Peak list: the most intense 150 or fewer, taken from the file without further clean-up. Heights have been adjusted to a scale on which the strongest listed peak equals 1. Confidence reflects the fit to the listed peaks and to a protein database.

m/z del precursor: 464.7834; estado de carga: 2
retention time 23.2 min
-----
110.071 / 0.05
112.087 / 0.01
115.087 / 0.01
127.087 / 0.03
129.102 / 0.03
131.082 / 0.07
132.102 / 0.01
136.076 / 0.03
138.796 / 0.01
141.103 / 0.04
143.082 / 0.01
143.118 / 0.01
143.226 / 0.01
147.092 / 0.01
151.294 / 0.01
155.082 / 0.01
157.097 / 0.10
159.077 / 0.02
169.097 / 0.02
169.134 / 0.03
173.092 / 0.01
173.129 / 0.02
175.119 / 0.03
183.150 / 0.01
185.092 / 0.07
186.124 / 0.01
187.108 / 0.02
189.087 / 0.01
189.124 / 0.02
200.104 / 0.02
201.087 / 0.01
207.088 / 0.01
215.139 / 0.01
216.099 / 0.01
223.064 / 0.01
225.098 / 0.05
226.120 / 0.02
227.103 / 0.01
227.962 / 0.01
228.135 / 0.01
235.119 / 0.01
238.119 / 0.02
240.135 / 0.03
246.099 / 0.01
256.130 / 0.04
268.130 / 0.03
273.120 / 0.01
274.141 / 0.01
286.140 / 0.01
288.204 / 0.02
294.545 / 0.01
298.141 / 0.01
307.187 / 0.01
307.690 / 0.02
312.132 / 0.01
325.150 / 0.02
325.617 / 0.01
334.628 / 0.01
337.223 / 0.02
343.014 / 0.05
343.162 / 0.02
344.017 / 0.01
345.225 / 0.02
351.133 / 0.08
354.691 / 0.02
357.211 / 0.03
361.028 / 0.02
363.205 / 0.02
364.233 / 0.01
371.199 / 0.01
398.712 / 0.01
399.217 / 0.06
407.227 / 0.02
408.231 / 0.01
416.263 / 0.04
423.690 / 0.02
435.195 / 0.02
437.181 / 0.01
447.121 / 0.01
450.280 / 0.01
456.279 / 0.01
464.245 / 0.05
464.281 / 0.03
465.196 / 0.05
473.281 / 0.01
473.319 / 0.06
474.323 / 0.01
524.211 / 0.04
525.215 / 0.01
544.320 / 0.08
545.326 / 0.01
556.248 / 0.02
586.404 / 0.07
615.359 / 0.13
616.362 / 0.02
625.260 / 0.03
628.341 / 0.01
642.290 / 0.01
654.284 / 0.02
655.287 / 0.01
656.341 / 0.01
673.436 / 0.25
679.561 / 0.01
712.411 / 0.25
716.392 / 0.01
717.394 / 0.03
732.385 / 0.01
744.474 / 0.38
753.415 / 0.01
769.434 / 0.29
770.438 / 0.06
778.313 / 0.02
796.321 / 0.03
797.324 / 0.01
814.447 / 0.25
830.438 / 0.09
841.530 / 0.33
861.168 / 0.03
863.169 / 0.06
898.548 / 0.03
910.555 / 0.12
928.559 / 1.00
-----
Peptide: SPASLKRVA
Certainty: very strong
Mods: none
Matched intensity: 43%
Bonds covered: 7 of 8
Protein: Intersectin-1 (ITSN1, Q15811)
Protein's organism: Homo sapiens
Observed mass: 927.552 Da
Stretches of unproven order: V8-A9
Matched peaks: 112.087 = immonium R-NH3; 157.097 = a2; 185.092 = b2; 189.124 = y2; 228.135 = a3; 238.119 = b3-H2O; 256.130 = b3; 325.150 = b4-H2O; 337.223 = y6++; 343.162 = b4; 345.225 = y3; 473.319 = y4; 474.323 = y4 M+1; 586.404 = y5; 673.436 = y6; 744.474 = y7; 841.530 = y8; 928.559 = parent

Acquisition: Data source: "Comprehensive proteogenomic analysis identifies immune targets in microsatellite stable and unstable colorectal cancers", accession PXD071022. The sample material stems from Homo sapiens. Measurement was carried out with no protease digestion. The instrument was Orbitrap Ascend.